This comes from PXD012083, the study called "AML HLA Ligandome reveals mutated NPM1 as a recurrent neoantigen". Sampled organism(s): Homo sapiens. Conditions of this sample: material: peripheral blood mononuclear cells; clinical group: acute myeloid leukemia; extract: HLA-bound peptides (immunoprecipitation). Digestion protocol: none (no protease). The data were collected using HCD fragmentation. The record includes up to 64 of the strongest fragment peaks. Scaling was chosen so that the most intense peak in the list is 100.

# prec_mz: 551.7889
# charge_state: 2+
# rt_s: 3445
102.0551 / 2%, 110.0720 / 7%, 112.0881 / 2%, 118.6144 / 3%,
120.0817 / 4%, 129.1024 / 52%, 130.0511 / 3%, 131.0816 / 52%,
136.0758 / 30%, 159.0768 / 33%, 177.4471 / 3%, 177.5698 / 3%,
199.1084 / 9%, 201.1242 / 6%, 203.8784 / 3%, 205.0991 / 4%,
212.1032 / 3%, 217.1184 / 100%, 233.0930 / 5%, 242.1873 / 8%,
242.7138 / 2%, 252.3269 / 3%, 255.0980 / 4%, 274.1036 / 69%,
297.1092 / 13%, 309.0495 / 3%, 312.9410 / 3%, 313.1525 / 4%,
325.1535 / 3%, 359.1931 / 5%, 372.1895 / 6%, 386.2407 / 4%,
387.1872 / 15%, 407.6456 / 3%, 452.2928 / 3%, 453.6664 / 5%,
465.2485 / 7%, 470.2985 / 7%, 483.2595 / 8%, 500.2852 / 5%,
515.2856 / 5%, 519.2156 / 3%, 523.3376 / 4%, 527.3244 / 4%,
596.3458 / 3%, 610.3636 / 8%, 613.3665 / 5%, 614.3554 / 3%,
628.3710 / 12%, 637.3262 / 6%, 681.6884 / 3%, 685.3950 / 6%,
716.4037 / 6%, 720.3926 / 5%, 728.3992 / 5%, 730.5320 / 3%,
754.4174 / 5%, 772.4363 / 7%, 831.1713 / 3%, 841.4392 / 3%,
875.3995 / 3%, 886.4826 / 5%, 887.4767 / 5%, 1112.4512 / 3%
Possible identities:
1) SADLKLGSNPT (99%)
Formula: C46H79N13O18
Theoretical neutral mass: 1101.5666 Da
Precursor error: -3.0 ppm
Explained intensity: 59%
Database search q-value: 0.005
Stretches of unproven order: S1-A2, S8-N9, P10-T11
Explained peaks:
y2	217.1184
y7	716.4037
b2	159.0768
b3	274.1036
b4	387.1872
b5	515.2856
b6	628.3710
b7	685.3950
y1-H2O	102.0551
y2-H2O	199.1084
y3-H2O	313.1525
b6-H2O	610.3636
b8-H2O	754.4174
b10-H2O++	483.2595
a2	131.0816
a4	359.1931
int(NP)	212.1032
int(LK)	242.1873
int(LGSN)	372.1895
int(KLGS)	386.2407
int(DLKL)	470.2985